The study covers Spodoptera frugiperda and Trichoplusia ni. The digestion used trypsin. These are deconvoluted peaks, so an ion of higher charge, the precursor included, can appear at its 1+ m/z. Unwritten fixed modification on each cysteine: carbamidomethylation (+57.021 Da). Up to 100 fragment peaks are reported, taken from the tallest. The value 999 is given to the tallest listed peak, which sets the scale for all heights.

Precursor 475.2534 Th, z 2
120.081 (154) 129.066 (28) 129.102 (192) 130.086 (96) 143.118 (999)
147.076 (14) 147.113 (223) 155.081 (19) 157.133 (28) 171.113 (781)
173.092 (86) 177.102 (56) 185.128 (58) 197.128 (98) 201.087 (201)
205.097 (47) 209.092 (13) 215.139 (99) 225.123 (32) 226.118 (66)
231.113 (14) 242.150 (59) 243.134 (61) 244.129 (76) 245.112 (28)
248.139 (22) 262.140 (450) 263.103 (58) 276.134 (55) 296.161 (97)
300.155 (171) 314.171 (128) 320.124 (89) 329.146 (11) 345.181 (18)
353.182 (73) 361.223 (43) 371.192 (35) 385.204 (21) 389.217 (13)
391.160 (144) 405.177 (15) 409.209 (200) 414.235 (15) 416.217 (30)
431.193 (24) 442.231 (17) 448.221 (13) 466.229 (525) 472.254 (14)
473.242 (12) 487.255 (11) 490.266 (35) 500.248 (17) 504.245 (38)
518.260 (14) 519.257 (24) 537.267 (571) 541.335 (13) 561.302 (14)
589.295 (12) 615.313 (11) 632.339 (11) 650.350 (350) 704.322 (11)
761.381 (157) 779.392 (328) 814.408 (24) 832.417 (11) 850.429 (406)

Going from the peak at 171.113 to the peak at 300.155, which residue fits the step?
The spacing comes out at 129.042. That corresponds to glutamate (E), residue mass 129.043.

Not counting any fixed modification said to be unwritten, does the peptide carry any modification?
No, there is none to report.

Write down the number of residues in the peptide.
The peptide has 9 residues.

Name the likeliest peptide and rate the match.
VAELAGFDK (confident)

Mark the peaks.
143.118 -> a2, 171.113 -> b2, 537.267 -> y5, 466.229 -> y4, 262.140 -> y2, 850.429 -> y8, 650.350 -> y6, 779.392 -> y7, 147.113 -> y1, 201.087 -> int. AE, 409.209 -> y3, 129.102 -> y1-H2O, 300.155 -> b3, 761.381 -> y7-H2O, 120.081 -> immonium F, 391.160 -> int. AGFD, 314.171 -> int. AEL, 215.139 -> int. EL-CO, 296.161 -> int. AEL-H2O, 130.086 -> y1-NH3, 320.124 -> int. GFD, 173.092 -> int. AE-CO, 244.129 -> y2-H2O, 243.134 -> int. EL, 242.150 -> int. LAG, 263.103 -> int. FD, 185.128 -> int. LA, 177.102 -> int. GF-CO, 276.134 -> int. AGF, 205.097 -> int. GF, 371.192 -> int. ELAG, 225.123 -> int. EL-H2O, 245.112 -> y2-NH3, 129.066 -> int. AG, 157.133 -> int. LA-CO, 519.257 -> y5-H2O, 389.217 -> int. LAGF, 448.221 -> y4-H2O, 632.339 -> y6-H2O, 832.417 -> y8-H2O

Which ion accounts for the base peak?
m/z 143.118 is due to a2, that is, the first 2 residues (VA), charge 1+, minus CO.

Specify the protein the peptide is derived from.
Adenylosuccinate lyase (LOC118264822, A0A9R0EGT9, Spodoptera frugiperda), residues 231 to 239 (shared; other genes: 3).

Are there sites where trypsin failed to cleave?
No missed cleavages.